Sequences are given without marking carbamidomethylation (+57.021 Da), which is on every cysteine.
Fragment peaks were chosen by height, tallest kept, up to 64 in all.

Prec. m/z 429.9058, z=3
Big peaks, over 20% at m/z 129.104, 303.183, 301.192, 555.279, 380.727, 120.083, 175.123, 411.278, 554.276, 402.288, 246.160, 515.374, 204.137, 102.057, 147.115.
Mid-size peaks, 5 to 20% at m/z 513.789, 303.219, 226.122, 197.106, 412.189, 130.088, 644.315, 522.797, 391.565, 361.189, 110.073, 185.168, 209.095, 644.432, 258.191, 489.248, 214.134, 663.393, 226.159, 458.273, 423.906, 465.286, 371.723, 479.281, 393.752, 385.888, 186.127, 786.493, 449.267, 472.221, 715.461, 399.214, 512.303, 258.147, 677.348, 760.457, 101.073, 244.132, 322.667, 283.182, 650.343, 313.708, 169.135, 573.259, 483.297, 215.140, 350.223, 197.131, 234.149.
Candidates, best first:
* DKEEAAELVKR, 90%
Mods: none | Cleavages seen: 9 of 10
Peaks accounted for:
- imm(E), 102.057
- y1, 175.123
- b2-H2O, 226.122
- b2, 244.132
- y4²⁺, 258.191
- y2, 303.219
- y5-H2O²⁺, 313.708
- y10³⁺, 391.565
- y7²⁺, 393.752
- y3, 402.288
- p-H2O³⁺, 423.906
- y8-H2O²⁺, 449.267
- y8²⁺, 458.273
- y9-H2O²⁺, 513.789
- y4, 515.374
- y9²⁺, 522.797
- b5, 573.259
- y6, 715.461
- y7, 786.493

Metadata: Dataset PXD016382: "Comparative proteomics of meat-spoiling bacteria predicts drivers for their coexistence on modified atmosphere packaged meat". Digestion enzyme: trypsin. Spectra were acquired by HCD fragmentation; the instrument was Q Exactive HF-X.